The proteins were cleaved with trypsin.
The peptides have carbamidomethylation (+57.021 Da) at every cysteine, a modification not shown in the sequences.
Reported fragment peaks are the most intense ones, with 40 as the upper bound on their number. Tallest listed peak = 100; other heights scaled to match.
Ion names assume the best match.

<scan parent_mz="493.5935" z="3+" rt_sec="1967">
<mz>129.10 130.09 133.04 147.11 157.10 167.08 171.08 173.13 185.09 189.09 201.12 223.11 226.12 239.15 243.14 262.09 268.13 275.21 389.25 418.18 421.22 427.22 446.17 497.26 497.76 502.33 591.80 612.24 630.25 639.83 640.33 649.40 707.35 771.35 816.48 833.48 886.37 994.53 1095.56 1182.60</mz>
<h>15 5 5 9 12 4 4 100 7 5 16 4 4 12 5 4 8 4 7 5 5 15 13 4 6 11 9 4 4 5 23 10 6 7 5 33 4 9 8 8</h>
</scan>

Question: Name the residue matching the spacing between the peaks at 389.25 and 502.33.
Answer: For a gap of 113.08, the match is leucine or isoleucine (L/I), with residue mass 113.08.

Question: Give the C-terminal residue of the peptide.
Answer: K (lysine).

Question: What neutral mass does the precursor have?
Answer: Computed: 1477.759 Da. Method: (m/z − 1.00728) × 3.

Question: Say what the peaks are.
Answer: 147.11 y1, 275.21 y2, 389.25 y3, 502.33 y4, 649.40 y5, 833.48 y7, 497.26 y8^2, 639.83 y11^2, 201.12 b2, 129.10 y1-H2O, 130.09 y1-NH3, 173.13 a2, 157.10 internal PS-CO, 167.08 internal PS-H2O, 171.08 internal ST-H2O, 185.09 internal PS, 189.09 internal ST, 243.14 internal NK, 262.09 internal TC, 446.17 internal PSTC, 630.25 internal PSTCPS, 133.04 immonium C(cam)

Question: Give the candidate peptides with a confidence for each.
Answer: SLPSTCPSFLNKK (prob. 0.99)

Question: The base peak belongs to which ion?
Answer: The peak at m/z 173.13 is the ion a2, which here means the first 2 residues (SL), charge 1+, minus CO.

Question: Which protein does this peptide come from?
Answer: Uncharacterized protein (SMACR_08773, A0A8S8ZLS8), residues 81 to 93.